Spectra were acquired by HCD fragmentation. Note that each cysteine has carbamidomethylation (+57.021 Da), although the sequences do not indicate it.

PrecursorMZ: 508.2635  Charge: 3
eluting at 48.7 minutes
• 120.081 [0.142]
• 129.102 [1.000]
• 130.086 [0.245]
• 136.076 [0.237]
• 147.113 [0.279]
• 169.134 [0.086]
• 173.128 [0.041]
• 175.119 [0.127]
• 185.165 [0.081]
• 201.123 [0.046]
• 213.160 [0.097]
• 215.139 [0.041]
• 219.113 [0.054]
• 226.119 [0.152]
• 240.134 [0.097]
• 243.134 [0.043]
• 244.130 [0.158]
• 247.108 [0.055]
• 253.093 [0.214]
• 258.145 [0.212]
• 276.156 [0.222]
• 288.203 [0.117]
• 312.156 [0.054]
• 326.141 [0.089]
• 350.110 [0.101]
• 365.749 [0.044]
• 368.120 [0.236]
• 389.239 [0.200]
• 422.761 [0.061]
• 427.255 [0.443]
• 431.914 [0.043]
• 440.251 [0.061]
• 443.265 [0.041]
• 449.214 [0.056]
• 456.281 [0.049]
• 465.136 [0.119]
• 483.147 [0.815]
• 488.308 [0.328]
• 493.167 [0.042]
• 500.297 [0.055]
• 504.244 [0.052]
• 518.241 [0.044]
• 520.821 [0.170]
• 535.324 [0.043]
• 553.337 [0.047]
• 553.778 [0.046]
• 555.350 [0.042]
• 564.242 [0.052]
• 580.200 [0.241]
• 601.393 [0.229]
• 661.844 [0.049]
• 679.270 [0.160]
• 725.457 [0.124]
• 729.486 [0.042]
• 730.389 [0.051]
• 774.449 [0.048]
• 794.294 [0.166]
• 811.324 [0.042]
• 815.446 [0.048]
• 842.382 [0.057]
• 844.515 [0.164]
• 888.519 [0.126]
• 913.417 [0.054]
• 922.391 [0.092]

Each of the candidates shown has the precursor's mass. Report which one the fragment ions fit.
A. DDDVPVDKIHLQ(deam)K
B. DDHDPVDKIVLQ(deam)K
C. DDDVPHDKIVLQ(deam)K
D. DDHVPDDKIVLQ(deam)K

The answer is DDHDPVDKIVLQ(deam)K, option B. Count the b and y ions that match: 3 for A, 16 for B, 12 for C and 14 for D.

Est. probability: 0.99
Ion assignments: 129.102 is y1-H2O; 483.147 is b4; 488.308 is y4; 147.113 is y1; 130.086 is y1-NH3; 580.200 is b5; 368.120 is b3; 601.393 is y5; 276.156 is y2; 253.093 is internal DH; 258.145 is y2-H2O; 389.239 is y3; 520.821 is y9^2; 794.294 is b7; 844.515 is y7; 679.270 is b6; 244.130 is internal DK; 465.136 is b4-H2O; 350.110 is b3-H2O; 213.160 is internal IV; 922.391 is b8; 185.165 is internal IV-CO; 422.761 is y7^2; 440.251 is internal PVDK; 449.214 is internal HDPV; 312.156 is internal DPV; 456.281 is internal VDKI; 553.337 is internal PVDKI; 518.241 is b9^2; 243.134 is internal LQ(deam); 729.486 is y6; 215.139 is internal LQ(deam)-CO